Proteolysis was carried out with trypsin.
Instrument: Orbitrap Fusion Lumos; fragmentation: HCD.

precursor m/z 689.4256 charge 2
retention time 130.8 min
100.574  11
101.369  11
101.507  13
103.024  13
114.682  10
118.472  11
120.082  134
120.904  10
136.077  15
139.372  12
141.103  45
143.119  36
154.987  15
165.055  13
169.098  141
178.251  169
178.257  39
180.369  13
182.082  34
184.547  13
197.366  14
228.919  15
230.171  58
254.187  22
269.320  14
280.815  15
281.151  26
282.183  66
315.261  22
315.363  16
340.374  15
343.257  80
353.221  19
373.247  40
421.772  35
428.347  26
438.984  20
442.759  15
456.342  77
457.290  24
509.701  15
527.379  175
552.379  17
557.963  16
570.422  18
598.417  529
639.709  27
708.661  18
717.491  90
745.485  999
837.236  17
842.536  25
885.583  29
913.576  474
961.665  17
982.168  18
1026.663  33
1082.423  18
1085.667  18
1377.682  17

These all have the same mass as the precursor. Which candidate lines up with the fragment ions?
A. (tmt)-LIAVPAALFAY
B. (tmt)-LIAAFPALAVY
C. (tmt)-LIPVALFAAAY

Result: B, (tmt)-LIAAFPALAVY.

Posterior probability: 0.99
Ion assignments: [(182.082, "y(1)"), (281.151, "y(2)"), (343.257, "b(1)"), (456.342, "b(2)"), (527.379, "b(3)"), (598.417, "b(4)"), (745.485, "b(5)"), (842.536, "b(6)"), (913.576, "b(7)"), (1026.663, "b(8)"), (315.261, "a(1)"), (428.347, "a(2)"), (570.422, "a(4)"), (717.491, "a(5)"), (885.583, "a(7)"), (141.103, "internal PA-CO"), (169.098, "internal PA"), (282.183, "internal PAL"), (353.221, "internal PALA"), (120.082, "immonium F"), (136.077, "immonium Y"), (230.171, "intact tag")]